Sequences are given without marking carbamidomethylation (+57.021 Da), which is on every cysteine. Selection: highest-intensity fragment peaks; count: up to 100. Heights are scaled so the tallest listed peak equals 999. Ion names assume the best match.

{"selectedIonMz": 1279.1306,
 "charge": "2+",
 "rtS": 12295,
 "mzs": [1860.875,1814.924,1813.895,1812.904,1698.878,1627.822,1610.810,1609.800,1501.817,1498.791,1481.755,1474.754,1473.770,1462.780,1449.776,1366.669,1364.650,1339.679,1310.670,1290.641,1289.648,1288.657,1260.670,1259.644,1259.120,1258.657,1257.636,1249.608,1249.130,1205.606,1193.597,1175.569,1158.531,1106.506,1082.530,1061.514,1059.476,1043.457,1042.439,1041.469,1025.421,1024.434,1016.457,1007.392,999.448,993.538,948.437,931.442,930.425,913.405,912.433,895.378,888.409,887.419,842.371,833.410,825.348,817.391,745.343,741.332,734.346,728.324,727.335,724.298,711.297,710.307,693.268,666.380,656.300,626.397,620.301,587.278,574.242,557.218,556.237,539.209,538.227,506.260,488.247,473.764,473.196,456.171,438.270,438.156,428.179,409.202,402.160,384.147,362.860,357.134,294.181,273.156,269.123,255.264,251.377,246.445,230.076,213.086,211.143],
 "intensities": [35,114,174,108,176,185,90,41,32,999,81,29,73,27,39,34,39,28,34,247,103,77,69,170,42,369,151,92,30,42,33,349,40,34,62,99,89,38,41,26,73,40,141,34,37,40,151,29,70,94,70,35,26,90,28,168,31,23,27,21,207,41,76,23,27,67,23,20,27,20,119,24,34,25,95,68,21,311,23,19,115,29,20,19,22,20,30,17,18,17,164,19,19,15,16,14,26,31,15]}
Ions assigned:
- 211.143: int PL
- 213.086: int PD
- 230.076: int DN
- 273.156: int TK(+43.01)
- 294.181: y2+
- 384.147: b4-H2O+
- 402.160: b4+
- 409.202: y3+
- 438.270: int PLIN
- 456.171: b5-NH3+
- 473.196: b5+
- 488.247: y4-H2O+
- 506.260: y4+
- 556.237: b6-H2O+
- 557.218: b6-NH3+
- 574.242: b6+
- 620.301: y5+
- 666.380: int PLINLD
- 727.335: b7-H2O+
- 728.324: b7-NH3+
- 734.346: y6+
- 745.343: b7+
- 833.410: y7+
- 842.371: b8-NH3+
- 913.405: b9-NH3+
- 930.425: b9+
- 948.437: y8+
- 1041.469: b10-H2O+
- 1042.439: b10-NH3+
- 1059.476: b10+
- 1061.514: y9+
- 1158.531: y10-NH3+
- 1175.569: y10+
- 1288.657: y11+
- 1481.755: y13-NH3+
- 1498.791: y13+
- 1609.800: b15+
- 1610.810: y14-NH3+
- 1627.822: y14+
- 1698.878: y15+
- 1812.904: y16+
- 1813.895: y16+ 13C
Peptide: TADNATK(+43.01)NAEPLINLDVNNPDFK
Confidence in the match: secure
Modifications: carbamylation on K7
Formula: C109H173N31O40
Precursor error: +0.4 ppm
Share of listed intensity explained: 59%
Bonds covered: 17 of 22
Source protein: RNA transcription, translation and transport factor protein (RTRAF, Q9Y224)
Protein's organism: Homo sapiens
Observed mass: 2556.247 Da

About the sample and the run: The sample originates from Homo sapiens. The sample: strain: LoVo. Proteins were cut into peptides with trypsin. Fragmentation: HCD.